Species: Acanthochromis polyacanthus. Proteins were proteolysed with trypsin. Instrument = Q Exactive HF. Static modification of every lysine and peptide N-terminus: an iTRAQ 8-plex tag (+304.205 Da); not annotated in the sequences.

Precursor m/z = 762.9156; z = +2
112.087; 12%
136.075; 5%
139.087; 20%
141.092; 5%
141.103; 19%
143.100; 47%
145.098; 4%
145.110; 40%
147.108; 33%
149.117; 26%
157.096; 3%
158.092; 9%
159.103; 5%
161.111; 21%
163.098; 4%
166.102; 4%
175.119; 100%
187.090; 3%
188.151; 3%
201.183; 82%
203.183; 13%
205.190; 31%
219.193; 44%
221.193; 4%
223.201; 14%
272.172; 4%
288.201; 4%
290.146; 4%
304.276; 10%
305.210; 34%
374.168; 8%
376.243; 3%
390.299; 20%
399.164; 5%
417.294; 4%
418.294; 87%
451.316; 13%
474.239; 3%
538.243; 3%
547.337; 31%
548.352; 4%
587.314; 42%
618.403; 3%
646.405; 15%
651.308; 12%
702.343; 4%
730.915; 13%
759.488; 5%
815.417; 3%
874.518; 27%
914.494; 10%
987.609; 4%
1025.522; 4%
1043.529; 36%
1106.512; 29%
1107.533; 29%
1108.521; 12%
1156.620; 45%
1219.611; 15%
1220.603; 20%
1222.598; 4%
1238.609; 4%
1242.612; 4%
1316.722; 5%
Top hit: IEVIDIM(ox)TDR - 99%
PTMs: oxidation on M7 | Calculated mass: 1523.8172 Da | Mass error: -0.4 ppm | Cleavages seen: 8 of 9 | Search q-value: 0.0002 | Protein's organism: Acanthochromis polyacanthus | Order taken from the database: M7-T8
Annotation: y1 = 175.12 | b1 = 418.29 | y5-CH4SO = 587.31 | y9-CH4SO = 1043.53 | tag ion = 305.21 | b2 = 547.34 | y9 = 1107.53 | b5 = 874.52 | a1 = 390.30 | b3 = 646.41 | precursor-CH4SO(2+) = 730.92 | y5 = 651.31 | Imm-R-NH3 = 112.09 | y8-CH4SO = 914.49 | y1-NH3 = 158.09 | y3-NH3 = 374.17 | b4 = 759.49 | y2 = 290.15 | y6-CH4SO = 702.34 | b6 = 987.61 | a3 = 618.40